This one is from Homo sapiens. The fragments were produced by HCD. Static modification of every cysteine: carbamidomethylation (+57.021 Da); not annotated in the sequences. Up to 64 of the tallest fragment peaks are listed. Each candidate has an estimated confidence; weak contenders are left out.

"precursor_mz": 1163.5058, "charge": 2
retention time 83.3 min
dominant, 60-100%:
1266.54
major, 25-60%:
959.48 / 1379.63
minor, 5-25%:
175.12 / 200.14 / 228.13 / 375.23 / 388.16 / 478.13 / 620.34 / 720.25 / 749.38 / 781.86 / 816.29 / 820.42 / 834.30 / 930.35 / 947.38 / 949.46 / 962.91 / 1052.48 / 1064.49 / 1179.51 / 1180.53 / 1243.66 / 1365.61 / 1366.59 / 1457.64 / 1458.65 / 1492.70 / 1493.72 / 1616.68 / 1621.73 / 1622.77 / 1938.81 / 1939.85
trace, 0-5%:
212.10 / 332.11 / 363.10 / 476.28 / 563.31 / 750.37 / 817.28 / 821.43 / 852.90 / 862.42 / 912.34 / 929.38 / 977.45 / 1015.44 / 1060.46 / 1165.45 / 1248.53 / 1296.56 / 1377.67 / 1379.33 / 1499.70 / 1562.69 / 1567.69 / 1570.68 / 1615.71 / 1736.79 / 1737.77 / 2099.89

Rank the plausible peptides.
NICSDDELISDDEAEGSTTVR (99%)

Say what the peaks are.
1266.54 y12, 1379.63 y13, 620.34 y6, 1179.51 y11, 820.42 y8, 1064.49 y10, 1492.70 y14, 200.14 a2, 175.12 y1, 834.30 b7, 947.38 b8, 228.13 b2, 1938.81 y18, 930.35 b8-NH3, 949.46 y9, 749.38 y7, 375.23 y3, 478.13 internal-CSDD, 1621.73 y15, 388.16 b3, 816.29 b7-H2O, 817.28 b7-NH3, 563.31 y5, 1060.46 b9, 1736.79 y16, 363.10 internal-CSD, 476.28 y4, 1248.53 y12-H2O, 929.38 b8-H2O

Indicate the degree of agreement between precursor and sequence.
Error +2.4 ppm vs. calculated m/z 1163.5030.